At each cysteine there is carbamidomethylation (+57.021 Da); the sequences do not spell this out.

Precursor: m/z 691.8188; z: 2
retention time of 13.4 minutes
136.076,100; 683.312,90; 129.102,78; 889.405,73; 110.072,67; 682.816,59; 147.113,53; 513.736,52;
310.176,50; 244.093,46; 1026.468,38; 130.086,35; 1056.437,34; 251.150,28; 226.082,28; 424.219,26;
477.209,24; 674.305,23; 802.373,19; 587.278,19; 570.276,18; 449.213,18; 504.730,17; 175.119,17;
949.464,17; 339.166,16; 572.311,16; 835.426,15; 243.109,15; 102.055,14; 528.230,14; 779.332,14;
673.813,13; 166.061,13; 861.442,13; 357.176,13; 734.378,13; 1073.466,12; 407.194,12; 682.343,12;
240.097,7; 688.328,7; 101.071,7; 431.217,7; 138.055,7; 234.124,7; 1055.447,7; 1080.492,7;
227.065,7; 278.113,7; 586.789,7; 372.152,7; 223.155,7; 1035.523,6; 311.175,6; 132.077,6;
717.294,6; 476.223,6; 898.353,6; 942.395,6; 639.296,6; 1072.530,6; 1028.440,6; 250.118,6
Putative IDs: {"QDIHSNTYNYK": "99%"}
PTMs: none; Molecular formula: C60H87N17O21; Matched intensity: 79%; From protein: 60S ribosomal export protein NMD3 (NMD3, Q96D46); Residues: 229-239; Protein's organism: Homo sapiens; Stretches of unproven order: Q1-D2
What each peak is:
101.071: a1
110.072: imm H
129.102: y1-H2O
130.086: y1-NH3
136.076: imm Y
147.113: y1
223.155: int. IH-CO
226.082: b2-H2O
227.065: b2-NH3
244.093: b2
250.118: int. YN-CO
251.150: int. IH
278.113: int. YN
310.176: y2
339.166: b3-H2O
357.176: b3
407.194: y3-NH3
424.219: y3
476.223: b4-H2O
477.209: b4-NH3
504.730: y8-H2O(2+)
513.736: y8(2+)
528.230: b9-H2O(2+)
570.276: y9(2+)
587.278: y4
682.816: p-H2O(2+)
683.312: p-NH3(2+)
688.328: y5
779.332: b7-NH3
802.373: y6
889.405: y7
942.395: b8-NH3
1026.468: y8
1055.447: b9-H2O
1056.437: b9-NH3
1073.466: b9

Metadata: The specimen is from Homo sapiens. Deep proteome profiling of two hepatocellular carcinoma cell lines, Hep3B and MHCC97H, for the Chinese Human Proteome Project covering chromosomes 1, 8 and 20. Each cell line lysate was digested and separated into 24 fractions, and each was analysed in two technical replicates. Sample details: run type: fraction series; strain: Hep3B; material: cells; health: hepatocellular carcinoma; method: Q Exactive, data-dependent LC-MS/MS; fraction: fraction 19. Fragmented using HCD.